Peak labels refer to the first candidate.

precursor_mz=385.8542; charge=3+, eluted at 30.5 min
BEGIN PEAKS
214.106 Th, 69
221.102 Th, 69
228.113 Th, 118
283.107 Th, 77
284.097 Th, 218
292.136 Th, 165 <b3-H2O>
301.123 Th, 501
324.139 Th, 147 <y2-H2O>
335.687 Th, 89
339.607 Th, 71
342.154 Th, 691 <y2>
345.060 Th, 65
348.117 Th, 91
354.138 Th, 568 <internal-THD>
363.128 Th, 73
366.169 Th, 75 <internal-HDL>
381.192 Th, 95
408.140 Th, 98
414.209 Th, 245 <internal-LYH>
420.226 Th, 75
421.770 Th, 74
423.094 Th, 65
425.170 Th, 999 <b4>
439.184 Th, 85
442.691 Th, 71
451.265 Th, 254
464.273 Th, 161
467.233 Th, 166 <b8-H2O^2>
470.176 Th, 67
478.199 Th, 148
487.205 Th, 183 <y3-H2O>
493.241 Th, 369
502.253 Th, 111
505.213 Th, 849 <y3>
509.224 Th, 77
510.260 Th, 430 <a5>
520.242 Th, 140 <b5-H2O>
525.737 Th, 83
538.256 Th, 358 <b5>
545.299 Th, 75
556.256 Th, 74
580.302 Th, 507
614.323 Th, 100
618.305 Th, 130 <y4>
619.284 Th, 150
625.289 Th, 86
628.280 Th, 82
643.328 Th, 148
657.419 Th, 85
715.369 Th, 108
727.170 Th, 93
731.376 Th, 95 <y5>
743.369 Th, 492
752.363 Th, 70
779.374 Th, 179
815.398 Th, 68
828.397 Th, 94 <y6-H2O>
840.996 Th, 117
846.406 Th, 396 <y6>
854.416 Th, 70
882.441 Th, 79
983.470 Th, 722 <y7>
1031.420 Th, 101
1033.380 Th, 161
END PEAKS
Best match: ATHDLLYHW
Reliability: 0.99
Modifications: none
Backbone bonds with an ion: 6 of 8
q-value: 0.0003
Protein match: Dol-P-Man:Man(7)GlcNAc(2)-PP-Dol alpha-1,6-mannosyltransferase (ALG12, Q9BV10)
Residues: 41-49
Order not shown by the fragments: A1-T2, H8-W9

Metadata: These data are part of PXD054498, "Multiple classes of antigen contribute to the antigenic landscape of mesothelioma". The analysed material came from Homo sapiens. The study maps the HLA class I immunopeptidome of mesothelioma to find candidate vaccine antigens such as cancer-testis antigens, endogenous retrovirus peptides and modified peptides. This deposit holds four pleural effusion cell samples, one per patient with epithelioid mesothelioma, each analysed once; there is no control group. The sample: material: pleural effusion cells; clinical group: epithelioid malignant pleural mesothelioma; extract: HLA class I peptides (W6/32 immunoprecipitation). Enzyme field: none; sample not digested. Acquisition instrument: Bruker Daltonics timsTOF series.